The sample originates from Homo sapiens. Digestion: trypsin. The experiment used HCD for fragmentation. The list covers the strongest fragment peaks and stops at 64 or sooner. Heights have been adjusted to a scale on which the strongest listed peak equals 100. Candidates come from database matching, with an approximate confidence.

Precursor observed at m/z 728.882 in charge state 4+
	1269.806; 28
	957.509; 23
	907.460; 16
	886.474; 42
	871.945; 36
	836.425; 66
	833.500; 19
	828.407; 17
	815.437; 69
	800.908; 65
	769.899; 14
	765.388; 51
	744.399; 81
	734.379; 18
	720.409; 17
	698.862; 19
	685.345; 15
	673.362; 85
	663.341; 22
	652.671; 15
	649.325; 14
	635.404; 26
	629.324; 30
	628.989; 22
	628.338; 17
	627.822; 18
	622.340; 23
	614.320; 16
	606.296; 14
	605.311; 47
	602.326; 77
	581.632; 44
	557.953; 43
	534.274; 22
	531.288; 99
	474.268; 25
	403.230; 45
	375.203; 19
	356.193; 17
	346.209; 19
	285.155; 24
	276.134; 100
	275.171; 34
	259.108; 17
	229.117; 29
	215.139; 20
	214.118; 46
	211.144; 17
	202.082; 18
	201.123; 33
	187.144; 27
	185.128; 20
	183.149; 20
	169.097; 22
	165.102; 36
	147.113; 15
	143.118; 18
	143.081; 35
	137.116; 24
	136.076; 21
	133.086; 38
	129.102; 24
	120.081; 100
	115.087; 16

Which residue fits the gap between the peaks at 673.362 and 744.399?
Gap 71.037: alanine (A), residue mass 71.037.

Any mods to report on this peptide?
Negative.

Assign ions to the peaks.
y1 +K: 147.11
y3 +GA: 275.17
y4 +A: 346.21
y5 +G: 403.23
y6 +A: 474.27
y7 +G: 531.29
y8 +A: 602.33
y9 +A: 673.36
y10 +A: 744.40
y11 +A: 815.44
y12 +A: 886.47
y13 +A: 957.51
b2 +FQ: 276.13
b3 +V: 375.20
b15(2+): 765.39
b16(2+) +A: 800.91
b17(2+) +A: 836.43
b18(2+) +A: 871.95
b19(2+) +A: 907.46
y1-H2O: 129.10
y2-NH3: 201.12
b2-NH3: 259.11
internal-AA-CO: 115.09
internal-AA: 143.08
internal-AAA: 214.12
internal-DL: 229.12
internal-AAAA: 285.16
imm. F: 120.08

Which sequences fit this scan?
FQVDLVSENAGRAAAAAAAAAAAAAAAGAGAGAK
Conf.: 99%